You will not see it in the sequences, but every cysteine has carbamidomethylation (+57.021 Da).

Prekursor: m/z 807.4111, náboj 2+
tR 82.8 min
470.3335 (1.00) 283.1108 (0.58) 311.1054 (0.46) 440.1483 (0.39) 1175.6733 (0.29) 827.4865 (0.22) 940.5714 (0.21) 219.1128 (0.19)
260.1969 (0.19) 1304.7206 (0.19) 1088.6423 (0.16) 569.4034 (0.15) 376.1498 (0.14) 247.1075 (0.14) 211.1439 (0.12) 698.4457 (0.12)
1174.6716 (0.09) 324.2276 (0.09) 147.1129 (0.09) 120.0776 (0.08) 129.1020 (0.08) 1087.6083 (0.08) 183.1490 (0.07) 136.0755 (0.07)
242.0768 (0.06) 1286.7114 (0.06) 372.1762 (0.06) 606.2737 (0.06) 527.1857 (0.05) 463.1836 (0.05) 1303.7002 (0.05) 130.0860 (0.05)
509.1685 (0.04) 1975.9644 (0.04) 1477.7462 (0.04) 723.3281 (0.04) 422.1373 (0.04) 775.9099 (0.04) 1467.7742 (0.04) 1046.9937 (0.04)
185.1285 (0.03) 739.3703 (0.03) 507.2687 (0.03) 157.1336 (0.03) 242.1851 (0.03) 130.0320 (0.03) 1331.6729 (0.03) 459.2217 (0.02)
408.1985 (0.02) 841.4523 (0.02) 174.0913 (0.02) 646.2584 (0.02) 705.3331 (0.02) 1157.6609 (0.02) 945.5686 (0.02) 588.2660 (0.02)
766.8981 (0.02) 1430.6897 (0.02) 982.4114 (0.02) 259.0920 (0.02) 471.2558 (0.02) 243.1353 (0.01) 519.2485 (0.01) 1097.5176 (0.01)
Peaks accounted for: 129.1020: y1-H2O, 130.0860: y1-NH3, 136.0755: imm(Y), 147.1129: y1, 183.1490: int. PI-CO, 211.1439: int. PI, 242.1851: y2-H2O, 243.1353: int. LE, 247.1075: b2-CH4SO, 259.0920: int. EE, 260.1969: y2, 283.1108: a2, 311.1054: b2, 324.2276: int. PIL, 372.1762: int. LEE, 376.1498: b3-CH4SO, 422.1373: b3-H2O, 440.1483: b3, 463.1836: b4-CH4SO, 470.3335: y4, 509.1685: b4-H2O, 519.2485: int. FLEE, 527.1857: b4, 569.4034: y5, 698.4457: y6, 827.4865: y7, 940.5714: y8, 1174.6716: y10
Top hit: M[+15.9949]YESFLEEVPILK
Confidence: 99%
Mods: oxidation on M1 | Monoisotopic mass: 1612.8058 Da | Share of listed intensity explained: 71% | Backbone bonds with an ion: 10 of 12 | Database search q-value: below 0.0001 | Protein: cAMP-dependent protein kinase regulatory subunit (SMACR_03233, A0A8S9A2G6) | Taxon: Sordaria macrospora | Order not shown by the fragments: M1-Y2, P10-I11

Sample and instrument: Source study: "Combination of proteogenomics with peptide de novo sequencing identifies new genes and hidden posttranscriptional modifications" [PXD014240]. Sampled organism(s): Sordaria macrospora. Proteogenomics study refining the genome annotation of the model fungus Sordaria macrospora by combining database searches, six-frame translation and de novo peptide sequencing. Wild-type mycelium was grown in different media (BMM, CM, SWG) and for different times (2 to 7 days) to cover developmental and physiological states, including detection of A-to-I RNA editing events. Conditions of this sample: strain: R19027 (wild type); genotype: wild type; genome: PRJNA391581; material: mycelium; time: 7 days; medium: BMM liquid medium; method: trypsin digestion, pH 8. Digestion enzyme: trypsin.